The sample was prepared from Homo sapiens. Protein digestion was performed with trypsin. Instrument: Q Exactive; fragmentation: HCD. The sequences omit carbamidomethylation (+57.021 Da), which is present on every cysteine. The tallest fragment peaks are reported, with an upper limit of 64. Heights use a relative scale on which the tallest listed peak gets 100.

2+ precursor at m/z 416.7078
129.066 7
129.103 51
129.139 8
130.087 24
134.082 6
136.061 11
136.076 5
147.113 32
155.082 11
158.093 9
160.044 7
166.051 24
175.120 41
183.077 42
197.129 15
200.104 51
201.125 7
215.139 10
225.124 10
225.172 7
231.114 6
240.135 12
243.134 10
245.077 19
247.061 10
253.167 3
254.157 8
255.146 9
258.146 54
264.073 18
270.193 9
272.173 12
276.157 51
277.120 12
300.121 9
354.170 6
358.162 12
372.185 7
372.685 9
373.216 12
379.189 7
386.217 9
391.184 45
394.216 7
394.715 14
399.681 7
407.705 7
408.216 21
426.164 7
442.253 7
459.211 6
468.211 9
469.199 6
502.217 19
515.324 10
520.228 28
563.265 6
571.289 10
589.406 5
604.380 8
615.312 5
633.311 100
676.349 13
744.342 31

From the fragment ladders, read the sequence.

The precursor, m/z 416.7078 with charge state 2+, has neutral mass 831.401 Da.

y ladder as read from the C-terminus, with water plus a proton (19.018) as the base:
y1 147.113: +128.095 = K
y2 276.157: +129.044 = E
y3 391.184: +115.027 = a mass that would fit D
y4 520.228: +129.044 = E
y5 633.311: +113.083 = L/I
Difference between MH+ and the last y ion: 199.10 = maybe A + Q; order not shown

These steps get as far as <gap 199.10>LE<gap 115.027>EK, leaving the gaps open. L stands for leucine or isoleucine, which have the same mass.

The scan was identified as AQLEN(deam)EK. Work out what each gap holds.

AQ accounts for the 199.10 gap (calc. 199.096).
N(deam) accounts for the 115.027 gap (calc. 115.027).
Peptide mass: 831.397 Da (calculated).

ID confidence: near certain
Labelled peaks: 129.103 = y1-H2O | 130.087 = y1-NH3 | 147.113 = y1 | 183.077 = b2-NH3 | 200.104 = b2 | 215.139 = LE-CO internal | 225.124 = LE-H2O internal | 243.134 = LE internal | 245.077 = EN(deam) internal | 258.146 = y2-H2O | 276.157 = y2 | 358.162 = LEN(deam) internal | 372.185 = y6-H2O++ | 391.184 = y3 | 407.705 = p-H2O++ | 502.217 = y4-H2O | 520.228 = y4 | 633.311 = y5 | 744.342 = y6-NH3